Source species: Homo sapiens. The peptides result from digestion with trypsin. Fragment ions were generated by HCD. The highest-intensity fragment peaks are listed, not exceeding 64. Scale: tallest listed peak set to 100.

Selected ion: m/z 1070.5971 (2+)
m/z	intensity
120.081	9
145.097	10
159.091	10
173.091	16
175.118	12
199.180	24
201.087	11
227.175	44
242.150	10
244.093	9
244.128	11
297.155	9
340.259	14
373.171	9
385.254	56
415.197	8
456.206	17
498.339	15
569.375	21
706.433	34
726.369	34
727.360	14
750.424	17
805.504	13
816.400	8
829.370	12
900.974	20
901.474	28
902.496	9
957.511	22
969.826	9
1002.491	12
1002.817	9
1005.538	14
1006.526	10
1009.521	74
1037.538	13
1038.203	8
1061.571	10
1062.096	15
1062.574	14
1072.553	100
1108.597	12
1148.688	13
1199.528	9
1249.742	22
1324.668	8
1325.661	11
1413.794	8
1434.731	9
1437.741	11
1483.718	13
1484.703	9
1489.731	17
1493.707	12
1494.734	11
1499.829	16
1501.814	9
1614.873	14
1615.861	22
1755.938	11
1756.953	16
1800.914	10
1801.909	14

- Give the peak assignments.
  175.118 y1
385.254 y3
498.339 y4
569.375 y5
706.433 y6
805.504 y7
1148.688 y10
1249.742 y11
1499.829 y13
750.424 y13^2
900.974 y15^2
957.511 y16^2
227.175 b2
340.259 b3
1755.938 b15
1005.538 y17-NH3^2
199.180 a2
415.197 internal IWD
159.091 imm(W)
901.474 y15^2 isotope
1756.953 b15 isotope

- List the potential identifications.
  LIIWDSYTTNKVHAIPLR
Assignment confidence: very strong, 99%